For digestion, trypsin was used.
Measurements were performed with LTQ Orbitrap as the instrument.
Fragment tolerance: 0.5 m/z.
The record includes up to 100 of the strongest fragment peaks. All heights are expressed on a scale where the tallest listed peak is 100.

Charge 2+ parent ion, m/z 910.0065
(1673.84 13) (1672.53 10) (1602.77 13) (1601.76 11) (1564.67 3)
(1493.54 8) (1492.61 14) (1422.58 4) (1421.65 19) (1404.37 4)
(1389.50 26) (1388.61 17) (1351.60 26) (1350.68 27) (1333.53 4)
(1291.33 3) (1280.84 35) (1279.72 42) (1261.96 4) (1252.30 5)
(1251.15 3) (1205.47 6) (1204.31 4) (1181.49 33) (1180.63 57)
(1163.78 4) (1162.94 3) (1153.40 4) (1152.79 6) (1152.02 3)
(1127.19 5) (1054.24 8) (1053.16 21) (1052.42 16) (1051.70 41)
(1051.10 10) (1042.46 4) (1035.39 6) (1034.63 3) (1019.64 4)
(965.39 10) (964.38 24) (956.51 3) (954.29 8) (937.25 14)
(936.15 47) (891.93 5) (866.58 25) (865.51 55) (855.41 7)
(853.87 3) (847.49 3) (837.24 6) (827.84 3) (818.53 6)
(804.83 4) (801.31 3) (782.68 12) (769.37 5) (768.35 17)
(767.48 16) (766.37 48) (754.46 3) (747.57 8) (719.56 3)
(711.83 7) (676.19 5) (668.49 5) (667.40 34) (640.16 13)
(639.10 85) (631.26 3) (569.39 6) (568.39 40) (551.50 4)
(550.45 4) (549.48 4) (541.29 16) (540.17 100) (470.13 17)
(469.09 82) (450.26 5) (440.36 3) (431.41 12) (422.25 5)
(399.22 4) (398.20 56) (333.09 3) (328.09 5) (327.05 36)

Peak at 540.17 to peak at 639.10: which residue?
Subtraction gives 98.93, which matches the residue mass of valine (V) (99.07).

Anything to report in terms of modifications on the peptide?
Yes, this peptide has acetylation on the N-terminus.

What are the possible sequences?
[+42.0106]-AAAAAAAVESVVVVHNVAK, secure

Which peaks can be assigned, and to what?
327.05 -> b_4 | 398.20 -> b_5 | 399.22 -> b_5 13C | 431.41 -> y_4 | 469.09 -> b_6 | 470.13 -> b_6 13C | 540.17 -> b_7 | 541.29 -> b_7 13C | 568.39 -> y_5 | 569.39 -> y_5 13C | 639.10 -> b_8 | 640.16 -> b_8 13C | 667.40 -> y_6 | 668.49 -> y_6 13C | 766.37 -> y_7 | 767.48 -> y_7 13C | 768.35 -> b_9 | 769.37 -> b_9 13C | 782.68 -> y_16^2 | 837.24 -> b_10-18 | 847.49 -> y_8-18 | 855.41 -> b_10 | 865.51 -> y_8 | 866.58 -> y_8 13C | 954.29 -> b_11 | 964.38 -> y_9 | 965.39 -> y_9 13C | 1034.63 -> y_10-17 | 1035.39 -> b_12-18 | 1051.70 -> y_10 | 1180.63 -> y_11 | 1181.49 -> y_11 13C | 1279.72 -> y_12 | 1280.84 -> y_12 13C | 1350.68 -> y_13 | 1351.60 -> y_13 13C | 1388.61 -> b_15 | 1421.65 -> y_14 | 1422.58 -> y_14 13C | 1492.61 -> y_15 | 1493.54 -> y_15 13C | 1601.76 -> b_17 | 1602.77 -> b_17 13C

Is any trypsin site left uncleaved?
Count: 0.

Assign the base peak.
Identity of m/z 540.17: b_7 - the first 7 residues (AAAAAAA), charge 1+.